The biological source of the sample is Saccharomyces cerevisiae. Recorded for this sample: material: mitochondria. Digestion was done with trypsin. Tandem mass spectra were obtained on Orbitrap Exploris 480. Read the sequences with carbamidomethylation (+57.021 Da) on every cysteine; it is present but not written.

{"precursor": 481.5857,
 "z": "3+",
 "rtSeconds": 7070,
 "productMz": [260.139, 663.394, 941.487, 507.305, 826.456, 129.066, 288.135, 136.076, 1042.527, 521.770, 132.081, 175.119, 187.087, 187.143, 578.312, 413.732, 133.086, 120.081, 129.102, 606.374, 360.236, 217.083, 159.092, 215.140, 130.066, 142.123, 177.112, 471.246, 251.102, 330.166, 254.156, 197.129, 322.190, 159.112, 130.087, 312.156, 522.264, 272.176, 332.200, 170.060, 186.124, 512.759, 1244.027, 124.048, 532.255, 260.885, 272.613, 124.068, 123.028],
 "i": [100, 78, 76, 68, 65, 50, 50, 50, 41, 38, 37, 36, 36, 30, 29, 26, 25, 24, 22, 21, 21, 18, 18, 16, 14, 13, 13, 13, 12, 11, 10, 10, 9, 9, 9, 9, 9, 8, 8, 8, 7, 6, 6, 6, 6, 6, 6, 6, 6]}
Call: TWLTDYGVFGKR (confidence 99%)
Mods: none
Matched intensity: 73%
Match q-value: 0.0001
Protein: Small ribosomal subunit protein mS43 (MRP1, P10662)
Residues: 279-290
Order not fixed by the main ion series: T1-W2, G10-K11
Annotation:
- imm(F), 120.081
- imm(Y), 136.076
- imm(W), 159.092
- y1, 175.119
- internal-GK, 186.124
- internal-LT-CO, 187.143
- internal-LT-H2O, 197.129
- internal-LT, 215.140
- internal-TD, 217.083
- y4++, 254.156
- a2, 260.139
- b2, 288.135
- internal-LTD-H2O, 312.156
- internal-LTD, 330.166
- y6++, 332.200
- y3, 360.236
- y7++, 413.732
- y8++, 471.246
- y4, 507.305
- y9-H2O++, 512.759
- y9++, 521.770
- y10++, 578.312
- y5, 606.374
- y6, 663.394
- y7, 826.456
- y8, 941.487
- y9, 1042.527